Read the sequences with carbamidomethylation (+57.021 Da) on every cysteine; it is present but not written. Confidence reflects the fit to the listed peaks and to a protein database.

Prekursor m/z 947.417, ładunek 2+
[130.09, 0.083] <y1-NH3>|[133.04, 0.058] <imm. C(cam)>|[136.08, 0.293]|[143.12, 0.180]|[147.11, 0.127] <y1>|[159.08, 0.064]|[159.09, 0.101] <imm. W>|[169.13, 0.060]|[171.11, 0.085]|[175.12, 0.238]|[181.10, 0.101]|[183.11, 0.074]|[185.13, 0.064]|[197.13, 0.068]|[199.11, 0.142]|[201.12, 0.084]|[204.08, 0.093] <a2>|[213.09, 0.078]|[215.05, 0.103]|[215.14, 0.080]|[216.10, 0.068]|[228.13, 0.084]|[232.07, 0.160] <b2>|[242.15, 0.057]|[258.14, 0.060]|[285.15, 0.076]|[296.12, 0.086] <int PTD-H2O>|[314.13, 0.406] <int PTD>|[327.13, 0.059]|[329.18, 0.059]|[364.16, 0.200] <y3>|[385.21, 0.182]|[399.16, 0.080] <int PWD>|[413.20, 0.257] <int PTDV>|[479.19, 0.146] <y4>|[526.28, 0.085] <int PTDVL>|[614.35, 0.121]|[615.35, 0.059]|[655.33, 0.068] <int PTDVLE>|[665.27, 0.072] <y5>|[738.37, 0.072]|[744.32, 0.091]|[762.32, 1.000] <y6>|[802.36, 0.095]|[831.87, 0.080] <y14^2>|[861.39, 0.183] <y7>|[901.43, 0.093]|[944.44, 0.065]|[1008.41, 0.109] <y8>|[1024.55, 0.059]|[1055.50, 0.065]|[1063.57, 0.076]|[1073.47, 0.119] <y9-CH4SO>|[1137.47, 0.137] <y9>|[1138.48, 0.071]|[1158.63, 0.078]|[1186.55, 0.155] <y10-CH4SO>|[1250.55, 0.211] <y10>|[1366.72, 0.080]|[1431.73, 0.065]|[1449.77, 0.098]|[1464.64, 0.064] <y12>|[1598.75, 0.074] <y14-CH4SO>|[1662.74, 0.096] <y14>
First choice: ACPTDVLEM(+15.99)VPWDGCK
Match confidence: very strong, 99%
Close rivals: none
Mods: oxidation on M9
Elemental formula: C80H124N20O27S3
Calculated monoisotopic mass: 1892.8107 Da
Bond coverage: 11 of 15
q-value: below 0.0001
From protein: Photosystem I iron-sulfur center (psaC, A0T0L2)
Residues: 20-35

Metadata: Organism: Phaeodactylum tricornutum. Sample details: material: cells. Proteins were digested with trypsin. Instrument = Q Exactive Plus.